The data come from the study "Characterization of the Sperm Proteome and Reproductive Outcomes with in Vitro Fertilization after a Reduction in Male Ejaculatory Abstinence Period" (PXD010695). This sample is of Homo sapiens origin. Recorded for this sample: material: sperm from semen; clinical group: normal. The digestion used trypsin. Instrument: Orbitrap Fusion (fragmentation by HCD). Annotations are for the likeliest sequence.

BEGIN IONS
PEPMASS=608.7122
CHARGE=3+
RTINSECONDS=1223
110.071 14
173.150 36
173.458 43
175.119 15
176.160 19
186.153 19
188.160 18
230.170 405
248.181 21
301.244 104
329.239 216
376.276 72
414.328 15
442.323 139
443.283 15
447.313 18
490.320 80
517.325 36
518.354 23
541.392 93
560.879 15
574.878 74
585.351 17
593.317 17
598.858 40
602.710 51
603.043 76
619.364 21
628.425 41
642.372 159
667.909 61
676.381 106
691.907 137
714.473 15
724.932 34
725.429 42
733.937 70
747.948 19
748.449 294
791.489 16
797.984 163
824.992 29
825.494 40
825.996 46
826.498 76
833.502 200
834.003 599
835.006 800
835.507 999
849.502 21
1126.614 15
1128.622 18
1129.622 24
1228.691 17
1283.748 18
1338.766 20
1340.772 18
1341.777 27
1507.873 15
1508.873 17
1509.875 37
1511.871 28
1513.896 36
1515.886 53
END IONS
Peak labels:
  230.17 whole tag
  301.24 a1+
  329.24 b1+
  376.28 y1+
  414.33 a2+
  442.32 b2+
  490.32 y2+
  517.33 y5++
  541.39 b3+
  574.88 b6++
  598.86 y6++
  602.71 precursor-H2O+++
  603.04 precursor-NH3+++
  619.36 y3+
  628.43 b4+
  642.37 y7++
  667.91 b8++
  676.38 y4+
  691.91 y8++
  724.93 b9++
  725.43 b9++ iso1
  748.45 y9++
  791.49 b5+
  1283.75 y7+
Interpretation: [TMT6plex]-VLVSYK[TMT6plex]GENK[TMT6plex] (confident, 99%)
Mods: a TMT 6/10/11-plex tag on the N-terminus, a TMT 6/10/11-plex tag on K6 and a TMT 6/10/11-plex tag on K10
Calculated mass: 1823.1125 Da
Explained intensity: 39%
Stretches of unproven order: none